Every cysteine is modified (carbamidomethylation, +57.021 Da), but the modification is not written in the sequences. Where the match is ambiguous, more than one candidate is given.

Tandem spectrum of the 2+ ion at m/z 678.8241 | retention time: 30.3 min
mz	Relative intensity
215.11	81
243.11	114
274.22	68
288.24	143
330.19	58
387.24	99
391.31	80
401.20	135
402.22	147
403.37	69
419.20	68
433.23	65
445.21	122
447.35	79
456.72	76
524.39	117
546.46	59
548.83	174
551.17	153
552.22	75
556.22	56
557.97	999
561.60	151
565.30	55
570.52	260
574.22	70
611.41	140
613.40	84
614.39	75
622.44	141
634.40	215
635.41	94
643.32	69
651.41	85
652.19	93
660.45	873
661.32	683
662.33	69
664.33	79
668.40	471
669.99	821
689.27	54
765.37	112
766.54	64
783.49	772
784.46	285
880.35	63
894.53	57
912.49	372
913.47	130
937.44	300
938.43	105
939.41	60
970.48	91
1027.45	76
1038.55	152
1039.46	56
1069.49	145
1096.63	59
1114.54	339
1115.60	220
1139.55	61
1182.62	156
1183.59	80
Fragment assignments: 215.11 (a2) | 243.11 (b2) | 288.24 (y2) | 330.19 (b3) | 387.24 (y3) | 445.21 (b4) | 456.72 (y8^2) | 524.39 (y4) | 548.83 (y10-H2O^2) | 556.22 (b5-H2O) | 557.97 (y10^2) | 574.22 (b5) | 611.41 (y5) | 613.40 (y11-H2O^2) | 622.44 (y11^2) | 651.41 (y6-NH3) | 668.40 (y6) | 669.99 (prec-H2O^2) | 689.27 (b6) | 765.37 (y7-H2O) | 766.54 (y7-H2O 13C) | 783.49 (y7) | 784.46 (y7 13C) | 894.53 (y8-H2O) | 912.49 (y8) | 913.47 (y8 13C) | 970.48 (b9) | 1027.45 (y9) | 1069.49 (b10) | 1096.63 (y10-H2O) | 1114.54 (y10) | 1115.60 (y10 13C) | 1182.62 (b11) | 1183.59 (b11 13C)
Assignment: LESDEDGSHVIR (prob. 99%)
Mods: none | Elemental formula: C55H89N17O23 | Calculated monoisotopic mass: 1355.6317 Da | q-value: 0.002 | From protein: Triacylglycerol esterase/lipase EstA (Alpha/beta hydrolase family) (HNR31_000822, A0A7V9Z4R9) | Protein's organism: Thermaerobacillus caldiproteolyticus | Order not shown by the fragments: none

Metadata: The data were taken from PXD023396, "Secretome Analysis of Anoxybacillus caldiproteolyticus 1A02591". Species sampled: Thermaerobacillus caldiproteolyticus. The peptides come from proteins digested with trypsin. Which instrument and fragmentation? LTQ Orbitrap Elite and CID. Fragment m/z values are accurate only to about 0.5.